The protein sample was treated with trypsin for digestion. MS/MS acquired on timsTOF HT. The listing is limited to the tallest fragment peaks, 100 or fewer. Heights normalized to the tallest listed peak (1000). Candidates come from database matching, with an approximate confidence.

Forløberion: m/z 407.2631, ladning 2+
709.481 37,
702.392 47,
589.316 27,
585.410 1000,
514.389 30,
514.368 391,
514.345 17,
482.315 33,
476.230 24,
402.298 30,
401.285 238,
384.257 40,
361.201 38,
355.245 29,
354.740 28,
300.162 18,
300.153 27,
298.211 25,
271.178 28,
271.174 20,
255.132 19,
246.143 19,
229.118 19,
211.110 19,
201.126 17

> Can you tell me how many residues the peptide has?
The peptide has 7 residues.

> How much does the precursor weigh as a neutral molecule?
812.512 Da, the result of (m/z minus 1.00728) times 2.

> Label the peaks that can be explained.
{"585.410": "y5", "514.368": "y4", "401.285": "y3", "384.257": "y3-NH3", "271.178": "y2-NH3", "300.153": "b3", "298.211": "internal LAI", "211.110": "b2-H2O", "229.118": "b2", "201.126": "a2"}

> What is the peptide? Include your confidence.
{"DLAILIR": "90%"}

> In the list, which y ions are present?
y3, y4 and y5.

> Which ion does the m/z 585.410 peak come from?
What appears at m/z 585.410 is y5, namely the last 5 residues (AILIR), charge 1+.

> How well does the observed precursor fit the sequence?
Calc. m/z 407.2633, error -0.4 ppm.

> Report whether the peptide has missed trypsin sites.
Missed sites: 0.